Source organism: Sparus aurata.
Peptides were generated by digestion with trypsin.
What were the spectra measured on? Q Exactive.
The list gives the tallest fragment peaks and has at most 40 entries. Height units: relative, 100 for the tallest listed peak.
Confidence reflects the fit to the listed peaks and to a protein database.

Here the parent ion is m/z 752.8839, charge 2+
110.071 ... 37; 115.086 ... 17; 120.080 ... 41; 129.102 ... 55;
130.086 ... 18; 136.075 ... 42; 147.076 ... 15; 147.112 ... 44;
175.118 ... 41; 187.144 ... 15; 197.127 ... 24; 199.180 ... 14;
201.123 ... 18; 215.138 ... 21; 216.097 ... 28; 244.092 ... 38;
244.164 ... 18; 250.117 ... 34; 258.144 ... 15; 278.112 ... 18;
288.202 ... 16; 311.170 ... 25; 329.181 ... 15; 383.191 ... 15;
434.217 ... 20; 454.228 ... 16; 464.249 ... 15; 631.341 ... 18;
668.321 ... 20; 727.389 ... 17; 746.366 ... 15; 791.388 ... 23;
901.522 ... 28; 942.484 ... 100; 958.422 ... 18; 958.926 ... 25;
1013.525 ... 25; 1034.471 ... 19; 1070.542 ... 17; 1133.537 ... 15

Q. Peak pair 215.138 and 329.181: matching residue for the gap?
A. The interval measures 114.043 and matches asparagine (N), residue mass 114.043.

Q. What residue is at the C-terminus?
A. K = lysine.

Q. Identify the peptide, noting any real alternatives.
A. LTNYAPVDAAVDQK (confidence 0.99)

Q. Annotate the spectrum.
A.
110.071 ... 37 n/a; 115.086 ... 17 n/a; 120.080 ... 41 n/a; 129.102 ... 55 y1-H2O;
130.086 ... 18 y1-NH3; 136.075 ... 42 Y immonium; 147.076 ... 15 n/a; 147.112 ... 44 y1;
175.118 ... 41 n/a; 187.144 ... 15 a2; 197.127 ... 24 b2-H2O; 199.180 ... 14 n/a;
201.123 ... 18 n/a; 215.138 ... 21 b2; 216.097 ... 28 n/a; 244.092 ... 38 n/a;
244.164 ... 18 n/a; 250.117 ... 34 n/a; 258.144 ... 15 y2-NH3; 278.112 ... 18 n/a;
288.202 ... 16 n/a; 311.170 ... 25 b3-H2O; 329.181 ... 15 b3; 383.191 ... 15 int. APVD;
434.217 ... 20 n/a; 454.228 ... 16 int. PVDAA; 464.249 ... 15 n/a; 631.341 ... 18 y6;
668.321 ... 20 n/a; 727.389 ... 17 n/a; 746.366 ... 15 y7; 791.388 ... 23 n/a;
901.522 ... 28 n/a; 942.484 ... 100 y9; 958.422 ... 18 n/a; 958.926 ... 25 n/a;
1013.525 ... 25 y10; 1034.471 ... 19 n/a; 1070.542 ... 17 n/a; 1133.537 ... 15 n/a

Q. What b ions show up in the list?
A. b2 and b3.

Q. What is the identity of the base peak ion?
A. m/z 942.484 is labelled y9, which refers to the last 9 residues (PVDAAVDQK), charge 1+.

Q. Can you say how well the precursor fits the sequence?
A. From the calculated m/z, 752.8857, an error of -2.4 ppm follows.

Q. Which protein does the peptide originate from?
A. Bifunctional lysine-specific demethylase and histidyl-hydroxylase (riox1, A0A671XWF9), residues 398 to 411.